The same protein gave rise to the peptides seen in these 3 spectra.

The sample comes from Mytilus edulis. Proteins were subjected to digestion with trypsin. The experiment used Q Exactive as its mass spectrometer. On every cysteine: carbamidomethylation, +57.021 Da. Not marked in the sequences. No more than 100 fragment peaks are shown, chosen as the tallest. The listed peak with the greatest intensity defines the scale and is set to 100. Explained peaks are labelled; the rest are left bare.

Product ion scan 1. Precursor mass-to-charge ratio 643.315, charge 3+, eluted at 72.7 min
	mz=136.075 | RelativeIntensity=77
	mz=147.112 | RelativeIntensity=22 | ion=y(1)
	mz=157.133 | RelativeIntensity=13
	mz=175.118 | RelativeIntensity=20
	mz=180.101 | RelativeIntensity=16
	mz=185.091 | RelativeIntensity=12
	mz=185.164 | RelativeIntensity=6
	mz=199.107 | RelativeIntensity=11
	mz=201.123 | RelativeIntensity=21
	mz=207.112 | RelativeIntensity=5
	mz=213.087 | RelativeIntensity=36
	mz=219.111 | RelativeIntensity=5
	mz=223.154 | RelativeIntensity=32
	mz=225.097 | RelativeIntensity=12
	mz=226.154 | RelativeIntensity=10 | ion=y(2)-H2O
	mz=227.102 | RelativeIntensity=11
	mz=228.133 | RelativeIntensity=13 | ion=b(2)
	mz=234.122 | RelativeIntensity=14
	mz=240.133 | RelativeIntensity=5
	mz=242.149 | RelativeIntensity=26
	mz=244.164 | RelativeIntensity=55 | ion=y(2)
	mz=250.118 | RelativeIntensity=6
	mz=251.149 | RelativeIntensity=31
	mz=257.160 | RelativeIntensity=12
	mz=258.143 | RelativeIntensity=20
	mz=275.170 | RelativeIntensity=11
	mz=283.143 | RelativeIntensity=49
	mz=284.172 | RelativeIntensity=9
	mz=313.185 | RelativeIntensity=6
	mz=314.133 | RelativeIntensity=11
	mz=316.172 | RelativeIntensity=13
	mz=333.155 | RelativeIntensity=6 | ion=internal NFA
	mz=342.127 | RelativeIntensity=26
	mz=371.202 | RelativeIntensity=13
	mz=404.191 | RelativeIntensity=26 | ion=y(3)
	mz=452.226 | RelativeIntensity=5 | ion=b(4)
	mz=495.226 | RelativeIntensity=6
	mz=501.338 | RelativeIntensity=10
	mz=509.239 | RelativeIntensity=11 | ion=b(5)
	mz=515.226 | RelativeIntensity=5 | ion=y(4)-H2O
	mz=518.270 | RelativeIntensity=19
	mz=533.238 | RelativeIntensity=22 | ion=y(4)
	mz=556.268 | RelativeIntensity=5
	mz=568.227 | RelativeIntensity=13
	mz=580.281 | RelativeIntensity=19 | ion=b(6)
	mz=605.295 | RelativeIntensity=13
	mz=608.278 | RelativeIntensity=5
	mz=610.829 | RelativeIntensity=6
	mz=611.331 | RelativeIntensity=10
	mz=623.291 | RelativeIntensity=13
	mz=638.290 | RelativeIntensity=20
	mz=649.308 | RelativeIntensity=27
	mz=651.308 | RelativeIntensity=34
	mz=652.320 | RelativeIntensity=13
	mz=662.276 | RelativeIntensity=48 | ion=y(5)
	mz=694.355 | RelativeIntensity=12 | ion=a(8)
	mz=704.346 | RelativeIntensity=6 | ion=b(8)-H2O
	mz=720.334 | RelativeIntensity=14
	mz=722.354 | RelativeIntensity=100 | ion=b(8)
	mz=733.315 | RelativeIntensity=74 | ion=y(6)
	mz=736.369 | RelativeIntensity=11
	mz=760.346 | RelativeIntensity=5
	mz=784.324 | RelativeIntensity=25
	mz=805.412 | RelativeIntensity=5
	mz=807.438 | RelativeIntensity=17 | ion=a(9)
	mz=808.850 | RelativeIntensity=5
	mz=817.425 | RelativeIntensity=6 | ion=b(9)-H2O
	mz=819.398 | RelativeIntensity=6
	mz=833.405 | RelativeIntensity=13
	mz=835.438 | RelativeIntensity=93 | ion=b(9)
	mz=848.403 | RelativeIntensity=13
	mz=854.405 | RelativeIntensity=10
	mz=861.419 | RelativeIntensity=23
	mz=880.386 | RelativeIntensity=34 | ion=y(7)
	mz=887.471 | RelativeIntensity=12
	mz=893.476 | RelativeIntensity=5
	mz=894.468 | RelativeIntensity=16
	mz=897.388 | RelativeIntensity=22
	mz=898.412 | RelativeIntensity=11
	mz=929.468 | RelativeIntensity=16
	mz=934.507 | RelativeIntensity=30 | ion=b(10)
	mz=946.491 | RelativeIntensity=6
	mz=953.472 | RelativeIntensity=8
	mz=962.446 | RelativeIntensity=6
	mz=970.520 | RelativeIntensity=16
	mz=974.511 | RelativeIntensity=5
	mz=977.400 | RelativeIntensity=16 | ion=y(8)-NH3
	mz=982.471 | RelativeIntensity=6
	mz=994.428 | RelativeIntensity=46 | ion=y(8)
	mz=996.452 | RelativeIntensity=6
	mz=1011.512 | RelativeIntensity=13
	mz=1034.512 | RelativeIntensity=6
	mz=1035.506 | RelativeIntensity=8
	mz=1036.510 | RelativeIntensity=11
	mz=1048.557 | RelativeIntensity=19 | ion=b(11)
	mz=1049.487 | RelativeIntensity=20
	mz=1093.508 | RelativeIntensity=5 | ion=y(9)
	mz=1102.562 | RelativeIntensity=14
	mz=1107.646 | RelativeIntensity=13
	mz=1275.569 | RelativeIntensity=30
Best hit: VQSHGAAALVNFAEECPK, probability 99%

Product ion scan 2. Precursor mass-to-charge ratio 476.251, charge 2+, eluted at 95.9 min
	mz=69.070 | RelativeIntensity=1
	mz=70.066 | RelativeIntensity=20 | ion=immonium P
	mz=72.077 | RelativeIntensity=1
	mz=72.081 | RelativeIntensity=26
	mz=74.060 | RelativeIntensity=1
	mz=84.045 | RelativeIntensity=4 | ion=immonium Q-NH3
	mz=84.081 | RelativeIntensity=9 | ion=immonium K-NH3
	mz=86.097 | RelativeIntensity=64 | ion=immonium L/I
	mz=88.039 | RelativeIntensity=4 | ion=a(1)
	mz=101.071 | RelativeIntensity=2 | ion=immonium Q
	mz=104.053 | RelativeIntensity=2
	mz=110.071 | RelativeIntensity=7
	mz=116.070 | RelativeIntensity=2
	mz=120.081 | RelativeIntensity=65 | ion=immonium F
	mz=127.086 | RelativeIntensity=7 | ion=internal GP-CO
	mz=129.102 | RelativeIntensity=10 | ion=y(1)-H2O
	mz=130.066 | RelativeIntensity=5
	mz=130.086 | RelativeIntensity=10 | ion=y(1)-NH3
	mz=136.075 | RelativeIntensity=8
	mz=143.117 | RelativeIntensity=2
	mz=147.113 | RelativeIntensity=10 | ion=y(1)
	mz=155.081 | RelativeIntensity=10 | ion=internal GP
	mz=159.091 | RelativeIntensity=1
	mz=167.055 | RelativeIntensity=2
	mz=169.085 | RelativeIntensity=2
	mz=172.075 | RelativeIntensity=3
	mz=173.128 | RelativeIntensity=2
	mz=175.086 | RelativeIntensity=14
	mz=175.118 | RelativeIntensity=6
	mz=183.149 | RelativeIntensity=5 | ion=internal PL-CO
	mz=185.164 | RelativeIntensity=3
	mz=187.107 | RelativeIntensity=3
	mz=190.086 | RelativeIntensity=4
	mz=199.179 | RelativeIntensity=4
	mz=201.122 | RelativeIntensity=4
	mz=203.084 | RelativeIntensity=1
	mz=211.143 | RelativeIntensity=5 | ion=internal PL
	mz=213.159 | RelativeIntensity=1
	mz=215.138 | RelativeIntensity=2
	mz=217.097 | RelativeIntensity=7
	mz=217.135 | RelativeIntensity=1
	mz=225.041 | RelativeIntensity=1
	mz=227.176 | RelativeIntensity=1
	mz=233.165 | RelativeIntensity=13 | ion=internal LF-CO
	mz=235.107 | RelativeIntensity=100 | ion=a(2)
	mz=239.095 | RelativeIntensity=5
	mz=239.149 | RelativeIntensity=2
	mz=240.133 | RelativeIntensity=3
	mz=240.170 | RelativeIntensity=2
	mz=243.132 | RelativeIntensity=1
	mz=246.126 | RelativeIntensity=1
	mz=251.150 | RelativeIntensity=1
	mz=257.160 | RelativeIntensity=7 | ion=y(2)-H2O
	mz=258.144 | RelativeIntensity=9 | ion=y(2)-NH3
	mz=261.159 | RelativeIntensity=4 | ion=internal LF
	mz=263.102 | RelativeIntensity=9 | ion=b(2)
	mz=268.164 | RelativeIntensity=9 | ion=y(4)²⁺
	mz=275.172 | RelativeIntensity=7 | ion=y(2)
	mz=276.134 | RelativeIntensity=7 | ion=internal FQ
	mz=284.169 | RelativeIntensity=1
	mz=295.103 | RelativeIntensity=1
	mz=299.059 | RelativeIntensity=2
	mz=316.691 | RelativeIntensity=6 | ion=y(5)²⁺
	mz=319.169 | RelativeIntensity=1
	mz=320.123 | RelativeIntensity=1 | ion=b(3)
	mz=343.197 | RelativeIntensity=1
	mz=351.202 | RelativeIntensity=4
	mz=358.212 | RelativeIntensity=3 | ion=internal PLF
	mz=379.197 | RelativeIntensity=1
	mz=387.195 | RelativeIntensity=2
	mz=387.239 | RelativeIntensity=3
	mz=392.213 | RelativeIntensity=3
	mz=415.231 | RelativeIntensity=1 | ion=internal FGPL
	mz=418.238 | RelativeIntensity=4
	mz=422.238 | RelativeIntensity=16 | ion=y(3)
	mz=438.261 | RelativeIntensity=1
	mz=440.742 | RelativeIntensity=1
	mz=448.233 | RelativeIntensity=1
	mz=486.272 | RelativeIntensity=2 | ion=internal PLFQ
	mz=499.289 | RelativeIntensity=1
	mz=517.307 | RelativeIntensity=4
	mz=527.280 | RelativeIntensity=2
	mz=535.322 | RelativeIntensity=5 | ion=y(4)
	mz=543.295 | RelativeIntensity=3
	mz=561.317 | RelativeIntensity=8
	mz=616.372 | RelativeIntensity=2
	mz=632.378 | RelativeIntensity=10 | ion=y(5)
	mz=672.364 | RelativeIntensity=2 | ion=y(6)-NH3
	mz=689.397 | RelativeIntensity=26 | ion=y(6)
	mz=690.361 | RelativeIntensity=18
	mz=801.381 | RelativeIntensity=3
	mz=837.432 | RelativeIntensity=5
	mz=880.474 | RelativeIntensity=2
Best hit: DFGPLFQK, probability 99%

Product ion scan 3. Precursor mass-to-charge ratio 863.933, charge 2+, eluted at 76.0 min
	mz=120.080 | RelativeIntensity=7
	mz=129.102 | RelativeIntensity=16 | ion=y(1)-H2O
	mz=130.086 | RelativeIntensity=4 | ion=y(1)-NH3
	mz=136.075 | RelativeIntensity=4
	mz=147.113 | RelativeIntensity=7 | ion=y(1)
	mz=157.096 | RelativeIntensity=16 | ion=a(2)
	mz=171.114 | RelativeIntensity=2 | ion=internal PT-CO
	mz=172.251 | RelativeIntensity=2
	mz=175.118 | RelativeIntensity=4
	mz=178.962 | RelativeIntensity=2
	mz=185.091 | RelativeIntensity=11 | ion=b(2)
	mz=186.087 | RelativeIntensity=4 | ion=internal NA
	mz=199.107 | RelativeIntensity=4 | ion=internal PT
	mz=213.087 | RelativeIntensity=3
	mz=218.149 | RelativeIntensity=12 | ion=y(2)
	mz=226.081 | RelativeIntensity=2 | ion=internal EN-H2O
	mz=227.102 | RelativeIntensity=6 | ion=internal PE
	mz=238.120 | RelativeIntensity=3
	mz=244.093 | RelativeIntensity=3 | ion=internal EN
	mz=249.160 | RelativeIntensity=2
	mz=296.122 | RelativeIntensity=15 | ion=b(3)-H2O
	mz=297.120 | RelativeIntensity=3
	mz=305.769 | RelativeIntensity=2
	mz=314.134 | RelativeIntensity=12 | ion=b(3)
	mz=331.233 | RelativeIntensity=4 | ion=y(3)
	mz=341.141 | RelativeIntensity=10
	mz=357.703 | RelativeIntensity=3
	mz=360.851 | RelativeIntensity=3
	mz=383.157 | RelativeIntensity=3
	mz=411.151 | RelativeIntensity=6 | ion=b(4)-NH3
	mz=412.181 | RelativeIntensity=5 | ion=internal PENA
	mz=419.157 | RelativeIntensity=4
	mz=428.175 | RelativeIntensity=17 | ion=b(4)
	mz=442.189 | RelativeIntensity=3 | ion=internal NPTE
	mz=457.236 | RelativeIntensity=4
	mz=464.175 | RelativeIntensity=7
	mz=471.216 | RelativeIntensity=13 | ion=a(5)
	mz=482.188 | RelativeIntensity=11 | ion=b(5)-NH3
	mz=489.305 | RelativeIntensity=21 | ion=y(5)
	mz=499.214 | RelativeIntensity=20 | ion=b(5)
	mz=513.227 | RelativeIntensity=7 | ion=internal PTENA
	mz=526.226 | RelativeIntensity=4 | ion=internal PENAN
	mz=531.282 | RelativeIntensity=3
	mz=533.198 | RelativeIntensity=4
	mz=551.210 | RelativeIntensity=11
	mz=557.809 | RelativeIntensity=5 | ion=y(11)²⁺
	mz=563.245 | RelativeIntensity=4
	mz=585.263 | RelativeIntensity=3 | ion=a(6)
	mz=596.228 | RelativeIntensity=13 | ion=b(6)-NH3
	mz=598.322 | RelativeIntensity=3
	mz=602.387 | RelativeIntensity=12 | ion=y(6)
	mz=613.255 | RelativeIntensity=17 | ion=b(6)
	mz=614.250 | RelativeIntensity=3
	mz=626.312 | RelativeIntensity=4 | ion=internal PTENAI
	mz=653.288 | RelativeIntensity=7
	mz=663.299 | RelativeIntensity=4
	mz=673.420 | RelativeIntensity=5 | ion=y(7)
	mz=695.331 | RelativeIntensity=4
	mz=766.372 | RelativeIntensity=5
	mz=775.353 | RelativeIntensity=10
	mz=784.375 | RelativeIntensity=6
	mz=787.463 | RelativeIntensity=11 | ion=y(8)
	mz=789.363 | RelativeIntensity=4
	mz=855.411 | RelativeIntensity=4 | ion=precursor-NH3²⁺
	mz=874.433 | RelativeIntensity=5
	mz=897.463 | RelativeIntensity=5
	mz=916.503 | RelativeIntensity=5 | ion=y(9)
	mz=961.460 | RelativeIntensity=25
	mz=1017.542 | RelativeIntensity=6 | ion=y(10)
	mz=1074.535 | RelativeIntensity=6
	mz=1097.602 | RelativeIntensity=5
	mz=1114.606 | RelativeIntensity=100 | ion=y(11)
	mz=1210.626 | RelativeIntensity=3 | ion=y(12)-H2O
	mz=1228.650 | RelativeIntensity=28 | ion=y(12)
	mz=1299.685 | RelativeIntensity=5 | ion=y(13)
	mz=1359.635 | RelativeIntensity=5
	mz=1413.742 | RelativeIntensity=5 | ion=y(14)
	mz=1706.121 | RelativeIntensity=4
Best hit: SPENANPTENAISAIAK, probability 99%

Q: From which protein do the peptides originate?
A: IPO5 (MEDL_68270, A0A8S3VRB9).

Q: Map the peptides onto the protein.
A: DFGPLFQK (426-433), VQSHGAAALVNFAEECPK (455-472), SPENANPTENAISAIAK (959-975).

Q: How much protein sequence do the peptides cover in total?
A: Coverage: 43 of 1093 residues, 4%.